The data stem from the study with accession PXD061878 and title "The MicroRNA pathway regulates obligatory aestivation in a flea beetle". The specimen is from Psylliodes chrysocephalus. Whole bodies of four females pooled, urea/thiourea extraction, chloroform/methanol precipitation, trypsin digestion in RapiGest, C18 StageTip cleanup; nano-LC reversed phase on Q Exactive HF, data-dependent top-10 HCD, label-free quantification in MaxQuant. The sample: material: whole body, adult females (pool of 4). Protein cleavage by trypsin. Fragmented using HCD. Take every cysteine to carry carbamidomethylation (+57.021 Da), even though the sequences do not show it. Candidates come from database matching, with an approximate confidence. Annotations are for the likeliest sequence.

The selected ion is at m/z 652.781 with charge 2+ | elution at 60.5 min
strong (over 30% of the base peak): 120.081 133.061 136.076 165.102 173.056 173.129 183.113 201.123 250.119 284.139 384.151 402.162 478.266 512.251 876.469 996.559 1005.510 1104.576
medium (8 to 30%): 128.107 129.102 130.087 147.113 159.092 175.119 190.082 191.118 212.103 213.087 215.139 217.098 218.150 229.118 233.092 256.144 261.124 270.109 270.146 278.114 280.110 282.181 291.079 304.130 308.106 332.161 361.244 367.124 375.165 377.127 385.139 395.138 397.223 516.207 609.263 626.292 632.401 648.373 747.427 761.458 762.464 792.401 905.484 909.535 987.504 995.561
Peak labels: 133.061 (y1) | 190.082 (y2) | 402.162 (y4) | 516.207 (y5) | 278.114 (b2) | 375.165 (b3) | 173.056 (y2-NH3) | 384.151 (y4-H2O) | 385.139 (y4-NH3) | 250.119 (a2) | 270.109 (int(PDG)) | 397.223 (int(PWL)) | 512.251 (int(PWLD)) | 626.292 (int(PWLDN)) | 136.076 (imm. Y) | 159.092 (imm. W)
Peptide candidates:
- NYPWLDNPDGN, 0.99
Modified residues: none | Elemental formula: C58H77N15O20 | Theoretical neutral mass: 1303.5469 Da | Bond coverage: 6 of 10 | Source protein: NodB homology domain-containing protein (PSYICH_LOCUS74, A0A9P0CCV0) | Protein positions: 362-372 | Precursor neutral mass: 1303.547 Da